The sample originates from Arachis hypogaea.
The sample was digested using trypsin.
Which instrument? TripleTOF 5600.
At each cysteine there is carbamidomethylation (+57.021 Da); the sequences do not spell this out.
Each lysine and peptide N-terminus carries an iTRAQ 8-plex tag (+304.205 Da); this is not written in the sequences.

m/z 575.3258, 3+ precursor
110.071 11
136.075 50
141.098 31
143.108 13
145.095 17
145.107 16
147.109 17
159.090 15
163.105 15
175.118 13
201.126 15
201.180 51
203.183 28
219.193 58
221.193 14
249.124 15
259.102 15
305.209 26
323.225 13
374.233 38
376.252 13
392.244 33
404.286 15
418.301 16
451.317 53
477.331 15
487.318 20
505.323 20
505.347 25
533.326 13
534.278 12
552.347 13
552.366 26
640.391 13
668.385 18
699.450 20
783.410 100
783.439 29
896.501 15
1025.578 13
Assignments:
451.32,y1
552.37,y2
392.24,b1
505.32,b2
668.39,b3
783.41,b4
896.50,b5
487.32,b2-H2O
477.33,a2
640.39,a3
136.08,imm Y
305.21,whole tag
Call: SLYDIEFTK [very strong]
Calculated mass: 1722.9654 Da | Error: -5.7 ppm | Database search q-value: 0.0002 | Taxon: Arachis hypogaea | Precursor neutral mass: 1722.956 Da | Stretches of unproven order: E6-F7